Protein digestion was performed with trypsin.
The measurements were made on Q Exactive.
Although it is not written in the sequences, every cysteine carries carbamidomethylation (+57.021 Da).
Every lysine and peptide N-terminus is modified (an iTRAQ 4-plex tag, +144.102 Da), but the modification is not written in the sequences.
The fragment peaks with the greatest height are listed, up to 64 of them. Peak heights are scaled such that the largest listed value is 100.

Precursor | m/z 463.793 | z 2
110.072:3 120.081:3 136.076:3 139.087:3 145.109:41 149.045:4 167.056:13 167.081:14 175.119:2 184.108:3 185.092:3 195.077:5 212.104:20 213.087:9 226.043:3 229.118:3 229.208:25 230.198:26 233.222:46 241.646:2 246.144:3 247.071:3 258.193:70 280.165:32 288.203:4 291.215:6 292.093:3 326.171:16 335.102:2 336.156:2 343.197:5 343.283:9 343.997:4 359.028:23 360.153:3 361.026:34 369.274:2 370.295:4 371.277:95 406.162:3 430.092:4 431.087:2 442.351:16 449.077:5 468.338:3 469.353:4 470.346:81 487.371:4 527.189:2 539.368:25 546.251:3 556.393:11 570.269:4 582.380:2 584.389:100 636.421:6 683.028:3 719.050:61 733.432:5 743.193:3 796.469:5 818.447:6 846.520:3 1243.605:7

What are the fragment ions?
tag ion at 145.109 | int. NP-CO at 184.108 | int. NP at 212.104 | y2-NH3 at 229.118 | a1 at 230.198 | y2 at 246.144 | b1 at 258.193 | y3-NH3 at 326.171 | y3 at 343.197 | a2 at 343.283 | b2 at 371.277 | a3 at 442.351 | b3 at 470.346 | a4 at 556.393 | b4 at 584.389

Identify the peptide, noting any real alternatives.
* IIVNPNL | strong, 95%

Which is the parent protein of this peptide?
(R,R)-butanediol dehydrogenase (budC, Q5FA46), residues 348 to 354.

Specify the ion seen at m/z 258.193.
The ion b1 accounts for m/z 258.193: the first residue (I), charge 1+.